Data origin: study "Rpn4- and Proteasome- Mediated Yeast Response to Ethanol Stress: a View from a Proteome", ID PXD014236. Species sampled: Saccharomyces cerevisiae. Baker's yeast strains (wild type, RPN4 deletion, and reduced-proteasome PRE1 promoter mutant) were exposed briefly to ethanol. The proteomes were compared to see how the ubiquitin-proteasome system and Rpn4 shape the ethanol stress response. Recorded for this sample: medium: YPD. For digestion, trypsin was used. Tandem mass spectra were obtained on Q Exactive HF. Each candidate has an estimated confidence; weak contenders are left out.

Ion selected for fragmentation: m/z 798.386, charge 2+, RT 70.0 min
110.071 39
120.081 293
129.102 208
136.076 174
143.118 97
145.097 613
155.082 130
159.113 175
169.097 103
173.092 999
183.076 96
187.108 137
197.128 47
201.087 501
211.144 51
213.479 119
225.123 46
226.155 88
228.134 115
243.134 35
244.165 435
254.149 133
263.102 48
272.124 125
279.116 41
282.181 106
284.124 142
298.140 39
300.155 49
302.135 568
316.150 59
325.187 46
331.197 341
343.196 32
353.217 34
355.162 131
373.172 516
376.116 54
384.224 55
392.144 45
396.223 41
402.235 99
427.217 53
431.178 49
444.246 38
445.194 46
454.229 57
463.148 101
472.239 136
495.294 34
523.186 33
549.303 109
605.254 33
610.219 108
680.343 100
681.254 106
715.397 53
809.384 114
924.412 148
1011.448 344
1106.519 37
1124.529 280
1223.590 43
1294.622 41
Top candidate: TAEAVISDEMFASPK
ID confidence: 99%
Modified residues: none
Theoretical neutral mass: 1594.7549 Da
Protein's organism: Saccharomyces cerevisiae
Neutral mass: 1594.757 Da
Peptide ends: one end was not made by the enzyme
Assigned peaks:
244.165	y2 +PK
331.197	y3 +S
402.235	y4 +A
549.303	y5 +F
680.343	y6 +M
809.384	y7 +E
924.412	y8 +D
1011.448	y9 +S
1124.529	y10 +I
1223.590	y11 +V
1294.622	y12 +A
173.092	b2 +TA
302.135	b3 +E
373.172	b4 +A
472.239	b5 +V
129.102	y1-H2O
226.155	y2-H2O
384.224	y4-H2O
1106.519	y10-H2O
155.082	b2-H2O
284.124	b3-H2O
355.162	b4-H2O
454.229	b5-H2O
145.097	a2
444.246	a5
183.076	internal AE-H2O
201.087	internal AE
272.124	internal AEA
279.116	internal MF
298.140	internal ISD-H2O
300.155	internal EAV
316.150	internal ISD
376.116	internal DEM
445.194	internal ISDE
463.148	internal SDEM
523.186	internal DEMF
120.081	immonium F